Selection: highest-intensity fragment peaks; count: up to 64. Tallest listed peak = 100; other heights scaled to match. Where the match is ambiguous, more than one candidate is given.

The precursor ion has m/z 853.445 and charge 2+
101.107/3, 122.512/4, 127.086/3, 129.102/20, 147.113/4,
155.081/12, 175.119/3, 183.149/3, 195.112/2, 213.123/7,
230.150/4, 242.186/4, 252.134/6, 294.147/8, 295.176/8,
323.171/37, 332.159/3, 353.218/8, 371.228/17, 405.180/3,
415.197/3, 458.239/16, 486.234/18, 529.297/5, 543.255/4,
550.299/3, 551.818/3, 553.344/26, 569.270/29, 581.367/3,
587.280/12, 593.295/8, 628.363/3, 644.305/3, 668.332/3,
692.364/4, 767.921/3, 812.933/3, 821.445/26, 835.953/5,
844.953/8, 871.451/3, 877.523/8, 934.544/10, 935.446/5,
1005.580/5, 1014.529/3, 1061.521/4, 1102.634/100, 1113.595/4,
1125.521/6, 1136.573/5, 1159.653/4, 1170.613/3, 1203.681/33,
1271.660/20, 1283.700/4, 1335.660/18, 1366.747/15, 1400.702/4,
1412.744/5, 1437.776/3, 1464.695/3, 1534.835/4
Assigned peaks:
y1	147.113
y2	294.147
y5	593.295
y6	692.364
y8	935.446
y9	1125.521
y11	1335.660
y11++	668.332
y12	1464.695
b2	242.186
b3	371.228
b5	581.367
b8	1014.529
b9	1113.595
b10	1170.613
b11	1283.700
b12	1412.744
y1-H2O	129.102
y2-CH4SO	230.150
y3-H2O	405.180
y5-CH4SO	529.297
y6-CH4SO	628.363
y8-CH4SO	871.451
y9-CH4SO	1061.521
y11-CH4SO	1271.660
y12-CH4SO	1400.702
b3-H2O	353.218
a1	101.107
precursor-CH4SO++	821.445
Peptide call: KLEPIW(kyn)NEVGLEM(ox)K
Estimated probability: 90%
Modified residues: oxidation to kynurenine on W6 and oxidation on M13
Molecular formula: C76H124N18O24S
Share of listed intensity explained: 33%
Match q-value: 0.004
Source protein: Protein disulfide-isomerase TMX3 (TMX3, Q96JJ7)
Location: 58-71
Species: Homo sapiens
Precursor neutral mass: 1704.875 Da
Order not fixed by the main ion series: K1-L2, P4-I5, N7-E8

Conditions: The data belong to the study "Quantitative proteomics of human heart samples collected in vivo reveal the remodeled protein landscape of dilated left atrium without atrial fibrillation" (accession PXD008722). Derived from Homo sapiens. The digesting enzyme was trypsin. Precursors were fragmented using HCD; instrument: Q Exactive.